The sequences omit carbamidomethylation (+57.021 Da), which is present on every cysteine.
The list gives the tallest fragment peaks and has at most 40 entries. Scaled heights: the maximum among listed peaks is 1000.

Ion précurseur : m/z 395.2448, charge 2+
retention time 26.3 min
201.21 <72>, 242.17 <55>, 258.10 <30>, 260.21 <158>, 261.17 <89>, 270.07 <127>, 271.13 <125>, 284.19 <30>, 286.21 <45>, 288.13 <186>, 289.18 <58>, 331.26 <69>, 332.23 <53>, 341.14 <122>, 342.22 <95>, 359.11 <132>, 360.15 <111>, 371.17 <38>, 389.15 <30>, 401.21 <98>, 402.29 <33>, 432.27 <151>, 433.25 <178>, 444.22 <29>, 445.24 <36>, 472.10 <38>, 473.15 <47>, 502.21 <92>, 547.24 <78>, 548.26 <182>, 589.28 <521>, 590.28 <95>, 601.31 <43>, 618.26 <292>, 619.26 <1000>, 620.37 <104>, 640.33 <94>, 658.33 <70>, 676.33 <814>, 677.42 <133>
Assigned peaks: y3 +IIR (401.21), y5 +ST (589.28), y6 +S (676.33), b4 (389.15), y6-H2O (658.33), b3-H2O (270.07), b4-H2O (371.17), a3 (260.21), b3 or y2 (288.13), b5 or y4 (502.21), y3 M+1 (402.29), y5 M+1 (590.28), y6 M+1 (677.42)
Proposed peptides:
1. ISSTIIR, probability 0.95
Molecular formula: C34H64N10O11 | Calculated monoisotopic mass: 788.4756 Da | Precursor mass error: -0.7 ppm | Intensity explained: 42% | Cleavages seen: 3 of 6 | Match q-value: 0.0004 | Order not shown by the fragments: S3-T4, I5-R7

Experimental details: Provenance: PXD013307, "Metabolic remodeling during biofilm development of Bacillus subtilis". Origin (species): Bacillus subtilis subsp. subtilis NCIB 3610 = ATCC 6051 = DSM 10. Experimental condition: strain: NCIB 3610; material: pellicle biofilm cells; time: 28 h. Digest: trypsin. The method of fragmentation was HCD. Fragment m/z values are accurate only to about 0.5.